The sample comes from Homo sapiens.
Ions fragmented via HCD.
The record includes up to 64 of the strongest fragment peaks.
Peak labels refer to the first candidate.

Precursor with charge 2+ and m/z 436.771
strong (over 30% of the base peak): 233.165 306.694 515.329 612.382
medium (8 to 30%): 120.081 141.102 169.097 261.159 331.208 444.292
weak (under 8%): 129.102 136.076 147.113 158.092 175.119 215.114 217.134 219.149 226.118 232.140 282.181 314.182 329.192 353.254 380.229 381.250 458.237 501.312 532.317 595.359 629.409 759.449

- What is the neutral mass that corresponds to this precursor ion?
  Evaluating 2 × (m/z − 1.00728) gives 871.527 Da.

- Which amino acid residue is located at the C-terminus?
  R, arginine.

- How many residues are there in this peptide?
  8 amino acid residues.

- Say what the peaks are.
  immonium F at 120.081; internal PA-CO at 141.102; y1-NH3 at 158.092; internal PA at 169.097; y1 at 175.119; y2-NH3 at 215.114; y2 at 232.140; a2 at 233.165; b2 at 261.159; internal PAL at 282.181; y6++ at 306.694; y3-NH3 at 314.182; y3 at 331.208; y7++ at 380.229; internal PALV at 381.250; y4 at 444.292; y5 at 515.329; y6-NH3 at 595.359; y6 at 612.382; y7 at 759.449

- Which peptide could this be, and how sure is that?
  IFPALVGR
Reliability: firm, 99%

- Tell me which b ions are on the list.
  b2.